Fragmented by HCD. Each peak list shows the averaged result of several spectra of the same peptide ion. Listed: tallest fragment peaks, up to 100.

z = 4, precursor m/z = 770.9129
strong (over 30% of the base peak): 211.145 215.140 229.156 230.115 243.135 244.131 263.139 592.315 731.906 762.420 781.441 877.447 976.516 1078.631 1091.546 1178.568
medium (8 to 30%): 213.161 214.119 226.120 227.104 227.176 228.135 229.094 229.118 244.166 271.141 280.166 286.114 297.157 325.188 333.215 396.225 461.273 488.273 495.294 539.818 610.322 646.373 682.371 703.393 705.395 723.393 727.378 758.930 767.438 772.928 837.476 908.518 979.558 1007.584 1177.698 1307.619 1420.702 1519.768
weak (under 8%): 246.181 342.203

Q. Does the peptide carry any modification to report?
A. No, none.

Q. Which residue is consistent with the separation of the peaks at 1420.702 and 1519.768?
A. Spacing 99.066 -> valine (V), residue mass 99.068.

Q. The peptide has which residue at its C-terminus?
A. Lysine, i.e. K.

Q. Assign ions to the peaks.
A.
y2 +VK 246.181
y3 +S 333.215
y4 +Q 461.273
y5 +M 592.315
y6 +L 705.395
y7 +G 762.420
y8 +D 877.447
y9 +V 976.516
y10 +D 1091.546
y11 +S 1178.568
y12 +E 1307.619
y13 +L 1420.702
y14 +V 1519.768
b3 +APQ 297.157
b4 +V 396.225
b5 +V 495.294
b6 +D 610.322
b9 +KVA 908.518
b10 +A 979.558
b11 +V 1078.631
b11²⁺ 539.818
b12 +V 1177.698
b13²⁺ +N 646.373
b14²⁺ +N 703.393
b15²⁺ +G 731.906
b16²⁺ +V 781.441
y2-NH3 229.156
b15-NH3²⁺ 723.393
b16-NH3²⁺ 772.928
int VL 213.161
int VN 214.119
int LE-CO 215.140
int PQ 226.120
int QV 228.135
int NN 229.094
int LE 243.135
int DK 244.131
int NGV 271.141
int NNG 286.114
int PQV 325.188
int VLE 342.203

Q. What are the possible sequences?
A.
1. APQVVDKVAAVVNNGVVLESDVDGLMQSVK [99%]

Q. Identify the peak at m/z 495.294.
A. What appears at m/z 495.294 is b5, namely the first 5 residues (APQVV), charge 1+.

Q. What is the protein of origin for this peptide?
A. Chaperone SurA (surA, P0ABZ6), residues 21 to 50.

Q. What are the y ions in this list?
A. y2, y3, y4, y5, y6, y7, y8, y9, y10, y11, y12, y13 and y14.